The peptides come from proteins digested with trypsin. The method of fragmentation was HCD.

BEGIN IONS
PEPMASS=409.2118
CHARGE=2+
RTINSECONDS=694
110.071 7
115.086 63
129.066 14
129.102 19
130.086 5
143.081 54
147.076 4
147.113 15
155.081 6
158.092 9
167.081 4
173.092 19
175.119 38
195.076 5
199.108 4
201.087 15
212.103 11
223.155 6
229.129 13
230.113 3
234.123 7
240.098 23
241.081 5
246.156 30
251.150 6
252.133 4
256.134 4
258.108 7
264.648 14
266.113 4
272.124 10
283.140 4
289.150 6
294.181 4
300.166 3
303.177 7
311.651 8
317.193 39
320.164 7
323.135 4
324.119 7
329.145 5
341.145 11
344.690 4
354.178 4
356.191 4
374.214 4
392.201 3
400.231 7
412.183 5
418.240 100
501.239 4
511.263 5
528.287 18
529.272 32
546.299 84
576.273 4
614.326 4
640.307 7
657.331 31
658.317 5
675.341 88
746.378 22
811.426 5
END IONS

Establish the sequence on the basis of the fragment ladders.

Precursor record: m/z 409.2118 | charge 2+ | neutral mass 816.409 Da.

y-ion series, C-terminus onward, starting at 19.018 (water plus a proton):
y1 175.119: +156.101 = R
y2 246.156: +71.037 = A
y3 317.193: +71.037 = A
y4 418.240: +101.047 = T
y5 546.299: +128.059 = Q
y6 675.341: +129.042 = E
y7 746.378: +71.037 = A
Beyond the last y ion, up to the whole peptide (MH+): 71.04 = A

The b ladder begins at 1.007 (a proton) and is read from the N-terminus:
b2 143.081: +142.074 = possibly A + A
b3 272.124: +129.043 = E

The peptide assignment is AAEQTAAR, for which the calculated mass is 816.409 Da.

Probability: 99%
Annotated peaks: y1 = 175.119; y2 = 246.156; y3 = 317.193; y4 = 418.240; y5 = 546.299; y6 = 675.341; y7 = 746.378; b2 = 143.081; b3 = 272.124; y1-NH3 = 158.092; y2-NH3 = 229.129; y3-NH3 = 300.166; y4-H2O = 400.231; y5-H2O = 528.287; y5-NH3 = 529.272; y5-H2O 2+ = 264.648; y6-H2O = 657.331; y6-NH3 = 658.317; a2 = 115.086; internal-TA-H2O = 155.081; internal-TA = 173.092; internal-AE = 201.087; internal-QT-H2O = 212.103; internal-QT = 230.113; internal-EQ-H2O = 240.098; internal-EQ = 258.108; internal-AEQ = 329.145